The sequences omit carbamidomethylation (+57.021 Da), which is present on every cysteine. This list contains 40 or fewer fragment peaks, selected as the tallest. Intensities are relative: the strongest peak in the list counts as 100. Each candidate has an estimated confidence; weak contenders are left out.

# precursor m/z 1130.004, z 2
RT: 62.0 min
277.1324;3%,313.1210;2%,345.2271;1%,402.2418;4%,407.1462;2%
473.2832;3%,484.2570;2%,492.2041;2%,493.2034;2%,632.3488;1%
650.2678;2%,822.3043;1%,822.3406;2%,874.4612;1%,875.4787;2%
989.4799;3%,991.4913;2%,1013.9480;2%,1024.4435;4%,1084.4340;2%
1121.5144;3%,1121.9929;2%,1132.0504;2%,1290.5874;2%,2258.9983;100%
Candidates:
1. SQFEASGDFDSVDCQIAGLGR (confident, 99%)
Molecular formula: C94H143N27O36S
Monoisotopic mass: 2257.9910 Da
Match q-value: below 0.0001
Neutral mass: 2257.993 Da
Order not shown by the fragments: S1-E4, A5-S6, G7-D8, S11-V12, C14-I16, L19-R21
Interpreted peaks: 345.23: y(3); 402.24: y(4); 473.28: y(5); 492.20: b(4); 650.27: b(6); 822.34: b(8); 874.46: y(8); 989.48: y(9); 1013.95: y(19)-NH3²⁺; 1084.43: b(10); 1290.59: y(12); 2259.00: precursor

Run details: Digestion was done with trypsin.